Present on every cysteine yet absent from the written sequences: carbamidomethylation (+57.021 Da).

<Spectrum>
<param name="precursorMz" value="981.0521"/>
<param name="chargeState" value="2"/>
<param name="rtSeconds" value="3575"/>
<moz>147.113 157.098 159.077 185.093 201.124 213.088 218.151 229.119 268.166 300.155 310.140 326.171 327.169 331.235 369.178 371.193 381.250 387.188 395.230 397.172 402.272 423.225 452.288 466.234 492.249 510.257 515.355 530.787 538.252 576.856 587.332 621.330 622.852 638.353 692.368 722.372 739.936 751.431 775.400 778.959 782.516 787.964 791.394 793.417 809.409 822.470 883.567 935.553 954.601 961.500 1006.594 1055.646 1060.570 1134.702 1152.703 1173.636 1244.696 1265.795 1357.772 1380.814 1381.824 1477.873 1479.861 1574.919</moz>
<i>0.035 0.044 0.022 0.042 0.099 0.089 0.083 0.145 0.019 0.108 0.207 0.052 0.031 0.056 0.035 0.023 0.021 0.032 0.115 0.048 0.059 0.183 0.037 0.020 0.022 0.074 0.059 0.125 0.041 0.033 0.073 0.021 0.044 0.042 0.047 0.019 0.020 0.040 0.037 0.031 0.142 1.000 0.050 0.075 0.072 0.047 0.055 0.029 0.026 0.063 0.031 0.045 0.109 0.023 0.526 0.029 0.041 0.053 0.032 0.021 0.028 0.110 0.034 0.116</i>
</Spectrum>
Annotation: 147.113 is y1, 157.098 is int. SP-CO, 159.077 is int. AS, 185.093 is int. SP, 201.124 is a2, 213.088 is int. PD, 218.151 is y2, 229.119 is b2, 268.166 is int. PAV, 300.155 is b3, 310.140 is int. PPD, 326.171 is int. PDL, 331.235 is y3, 369.178 is b4-H2O, 371.193 is int. PTAT, 381.250 is int. PAVL, 387.188 is b4, 397.172 is int. SPPD, 402.272 is y4, 423.225 is int. PPDL, 452.288 is int. PAVLA, 466.234 is b5-H2O, 515.355 is y5, 576.856 is y12^2+, 621.330 is int. PPDLPT, 778.959 is y16-H2O^2+, 782.516 is y8, 787.964 is y16^2+, 791.394 is b8-H2O, 809.409 is b8, 822.470 is y17-H2O^2+, 883.567 is y9, 954.601 is y10, 1055.646 is y11, 1152.703 is y12, 1265.795 is y13, 1380.814 is y14, 1381.824 is y14 isotope, 1477.873 is y15, 1574.919 is y16
Candidates:
1) DLASPPDLPTATPAVLALAK, probability 99%
Calculated mass: 1960.0881 Da | Share of listed intensity explained: 77% | Cleavages seen: 16 of 19 | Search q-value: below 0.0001 | From protein: Deoxyhypusine hydroxylase (LIA1, Q4HZ35) | Species: Gibberella zeae

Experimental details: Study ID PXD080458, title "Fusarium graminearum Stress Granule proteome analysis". The sample analysed here came from Fusarium graminearum. Sample conditions: extract: stress granule-enriched fraction. Proteolysis was carried out with trypsin. MS instrument: Q Exactive.